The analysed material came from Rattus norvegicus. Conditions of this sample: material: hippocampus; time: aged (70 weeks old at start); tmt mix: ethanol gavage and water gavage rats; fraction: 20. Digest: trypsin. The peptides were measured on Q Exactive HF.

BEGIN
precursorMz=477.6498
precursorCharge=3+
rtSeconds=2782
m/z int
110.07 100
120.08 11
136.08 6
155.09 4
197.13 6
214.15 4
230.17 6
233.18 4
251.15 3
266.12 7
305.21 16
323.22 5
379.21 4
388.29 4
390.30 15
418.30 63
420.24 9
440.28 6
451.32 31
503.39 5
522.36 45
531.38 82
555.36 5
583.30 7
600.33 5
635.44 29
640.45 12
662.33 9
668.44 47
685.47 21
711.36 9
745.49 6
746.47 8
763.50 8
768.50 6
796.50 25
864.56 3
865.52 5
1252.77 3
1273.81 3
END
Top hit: (tmtpro)-IIHQLAK(tmtpro) (prob. 0.50); alternatively (tmtpro)-LLHQLAK(tmtpro) (prob. 0.50)
The I/L forms fit the peaks equally well.
Precursor neutral mass: 1429.928 Da
Peak identities under the best match: Imm-H (110.07) | b2 (531.38) | b1 (418.30) | b3 (668.44) | y2 (522.36) | y1 (451.32) | y3 (635.44) | b4 (796.50) | tag ion (305.21) | a1 (390.30) | a3 (640.45) | y4 (763.50) | y4-17 (746.47) | int. HQ (266.12) | y4-18 (745.49) | a4 (768.50) | a2 (503.39) | int. IHQ (379.21) | int. IH (251.15)